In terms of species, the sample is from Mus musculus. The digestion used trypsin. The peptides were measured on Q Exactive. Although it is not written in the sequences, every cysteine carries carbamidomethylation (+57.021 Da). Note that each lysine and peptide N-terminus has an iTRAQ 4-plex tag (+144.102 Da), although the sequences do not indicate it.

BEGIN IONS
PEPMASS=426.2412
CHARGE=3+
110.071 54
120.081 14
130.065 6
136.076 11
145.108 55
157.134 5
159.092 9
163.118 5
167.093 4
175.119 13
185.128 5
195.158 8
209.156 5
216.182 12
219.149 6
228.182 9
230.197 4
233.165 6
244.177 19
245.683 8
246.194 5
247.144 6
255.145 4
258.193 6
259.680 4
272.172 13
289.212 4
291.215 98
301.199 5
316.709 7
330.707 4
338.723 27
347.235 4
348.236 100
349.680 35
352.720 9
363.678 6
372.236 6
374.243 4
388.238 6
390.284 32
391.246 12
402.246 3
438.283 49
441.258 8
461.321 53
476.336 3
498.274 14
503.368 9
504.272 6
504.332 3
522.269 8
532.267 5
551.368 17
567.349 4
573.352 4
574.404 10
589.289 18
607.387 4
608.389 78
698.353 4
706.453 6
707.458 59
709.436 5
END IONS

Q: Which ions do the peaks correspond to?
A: y_1 291.22, y_2 438.28, y_3 551.37, b_1 258.19, b_2 372.24, b_3 532.27, b_4 589.29, b_5²⁺ 363.68, a_1 230.20, a_3 504.27, imm. H 110.07, imm. F 120.08, cleaved tag 145.11

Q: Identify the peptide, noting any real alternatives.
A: INCGHLFK (confidence 99%)

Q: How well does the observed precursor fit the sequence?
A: Calc. m/z 426.2407, error +1.3 ppm.

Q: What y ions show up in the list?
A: y1, y2 and y3.